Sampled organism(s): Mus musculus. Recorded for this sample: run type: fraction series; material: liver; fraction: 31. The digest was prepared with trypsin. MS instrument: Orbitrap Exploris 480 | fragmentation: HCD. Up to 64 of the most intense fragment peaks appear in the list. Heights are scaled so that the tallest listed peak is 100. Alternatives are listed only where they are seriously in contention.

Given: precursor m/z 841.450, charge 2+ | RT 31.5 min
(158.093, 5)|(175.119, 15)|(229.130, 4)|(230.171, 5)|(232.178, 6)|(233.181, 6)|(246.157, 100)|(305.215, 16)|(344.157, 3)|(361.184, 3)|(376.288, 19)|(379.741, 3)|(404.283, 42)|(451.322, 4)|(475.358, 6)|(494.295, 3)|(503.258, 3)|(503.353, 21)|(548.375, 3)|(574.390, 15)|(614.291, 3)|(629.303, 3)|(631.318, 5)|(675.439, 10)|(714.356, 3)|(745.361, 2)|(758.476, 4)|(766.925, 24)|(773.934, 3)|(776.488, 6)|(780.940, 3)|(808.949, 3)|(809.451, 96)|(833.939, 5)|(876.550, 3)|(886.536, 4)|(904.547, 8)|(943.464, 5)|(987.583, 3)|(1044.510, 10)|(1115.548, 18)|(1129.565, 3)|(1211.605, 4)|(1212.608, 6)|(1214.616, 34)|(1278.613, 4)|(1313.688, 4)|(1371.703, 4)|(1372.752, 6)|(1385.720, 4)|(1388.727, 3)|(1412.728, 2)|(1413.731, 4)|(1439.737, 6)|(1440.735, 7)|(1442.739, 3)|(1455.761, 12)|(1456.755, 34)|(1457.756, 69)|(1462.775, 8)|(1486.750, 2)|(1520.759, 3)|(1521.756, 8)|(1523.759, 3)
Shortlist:
#1 [TMTpro]-VVATTQM[Oxidation]QAADAR, 0.99
Elemental formula: C63[13C]7H121N19[15N]2O24S
Theoretical neutral mass: 1680.8790 Da
Intensity explained: 64%
Species: Mus musculus
Stretches of unproven order: none
Assignments:
(158.093, 5) [y1-NH3]|(175.119, 15) [y1]|(229.130, 4) [y2-NH3]|(230.171, 5) [n/a]|(232.178, 6) [n/a]|(233.181, 6) [n/a]|(246.157, 100) [y2]|(305.215, 16) [tag ion]|(344.157, 3) [y3-NH3]|(361.184, 3) [y3]|(376.288, 19) [a1]|(379.741, 3) [n/a]|(404.283, 42) [b1]|(451.322, 4) [n/a]|(475.358, 6) [a2]|(494.295, 3) [n/a]|(503.258, 3) [y5]|(503.353, 21) [b2]|(548.375, 3) [n/a]|(574.390, 15) [b3]|(614.291, 3) [y6-NH3]|(629.303, 3) [n/a]|(631.318, 5) [y6]|(675.439, 10) [b4]|(714.356, 3) [y7-CH4SO]|(745.361, 2) [n/a]|(758.476, 4) [b5-H2O]|(766.925, 24) [n/a]|(773.934, 3) [n/a]|(776.488, 6) [b5]|(780.940, 3) [n/a]|(808.949, 3) [n/a]|(809.451, 96) [p-CH4SO++]|(833.939, 5) [n/a]|(876.550, 3) [a6]|(886.536, 4) [b6-H2O]|(904.547, 8) [b6]|(943.464, 5) [y9-CH4SO]|(987.583, 3) [b7-CH4SO]|(1044.510, 10) [y10-CH4SO]|(1115.548, 18) [y11-CH4SO]|(1129.565, 3) [n/a]|(1211.605, 4) [n/a]|(1212.608, 6) [n/a]|(1214.616, 34) [y12-CH4SO]|(1278.613, 4) [y12]|(1313.688, 4) [n/a]|(1371.703, 4) [n/a]|(1372.752, 6) [b11-CH4SO]|(1385.720, 4) [n/a]|(1388.727, 3) [n/a]|(1412.728, 2) [n/a]|(1413.731, 4) [n/a]|(1439.737, 6) [n/a]|(1440.735, 7) [n/a]|(1442.739, 3) [n/a]|(1455.761, 12) [n/a]|(1456.755, 34) [n/a]|(1457.756, 69) [n/a]|(1462.775, 8) [n/a]|(1486.750, 2) [n/a]|(1520.759, 3) [n/a]|(1521.756, 8) [n/a]|(1523.759, 3) [n/a]